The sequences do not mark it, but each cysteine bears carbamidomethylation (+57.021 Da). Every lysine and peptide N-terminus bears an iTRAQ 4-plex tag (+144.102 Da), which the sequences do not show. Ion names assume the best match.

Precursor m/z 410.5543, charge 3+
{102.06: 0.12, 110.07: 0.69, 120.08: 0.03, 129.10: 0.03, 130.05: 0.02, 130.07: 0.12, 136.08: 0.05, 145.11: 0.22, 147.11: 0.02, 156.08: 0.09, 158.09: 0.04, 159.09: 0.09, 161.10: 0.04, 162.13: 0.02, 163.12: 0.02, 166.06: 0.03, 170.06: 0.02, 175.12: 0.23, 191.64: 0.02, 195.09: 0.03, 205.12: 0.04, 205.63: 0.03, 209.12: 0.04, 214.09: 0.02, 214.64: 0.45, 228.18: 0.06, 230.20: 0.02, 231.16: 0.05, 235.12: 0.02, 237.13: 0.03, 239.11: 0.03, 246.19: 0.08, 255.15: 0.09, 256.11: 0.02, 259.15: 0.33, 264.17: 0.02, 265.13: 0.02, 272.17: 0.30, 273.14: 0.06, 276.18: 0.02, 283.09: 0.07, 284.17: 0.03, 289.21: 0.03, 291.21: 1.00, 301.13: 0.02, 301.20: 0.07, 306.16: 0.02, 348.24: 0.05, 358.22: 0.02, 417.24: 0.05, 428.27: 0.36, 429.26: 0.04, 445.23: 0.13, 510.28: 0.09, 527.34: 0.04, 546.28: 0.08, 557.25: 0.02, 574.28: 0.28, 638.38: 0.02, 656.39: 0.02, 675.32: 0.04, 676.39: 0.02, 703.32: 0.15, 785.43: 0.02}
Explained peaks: imm(E) (102.06), imm(H) (110.07), whole tag (145.11), imm(W) (159.09), y2(2+) (214.64), a1 (231.16), int(VH) (237.13), b1 (259.15), y3(2+) (264.17), y1 (291.21), a2 (417.24), y2 (428.27), b2 (445.23), y3 (527.34), a3 (546.28), b3-17 (557.25), b3 (574.28), y4-18 (638.38), y4 (656.39), a4 (675.32), b4 (703.32), y5 (785.43)
Matches:
1. NWEEVHK - 99%
PTMs: only the fixed ones | Molecular formula: C50[13C]6H84N14[15N]2O15 | Error: -2.7 ppm | Backbone bonds with an ion: 6 of 6 | Protein match: Enkurin (Enkur, Q6SP97) | Location: 203-209 | Stretches of unproven order: none

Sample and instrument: Derived from Mus musculus. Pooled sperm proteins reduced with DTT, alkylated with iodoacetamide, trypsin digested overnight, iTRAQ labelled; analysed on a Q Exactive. Sample details: material: sperm; itraq mix: Cmtm4 knockout and wild type. The peptides come from proteins digested with trypsin. Data were collected on Q Exactive.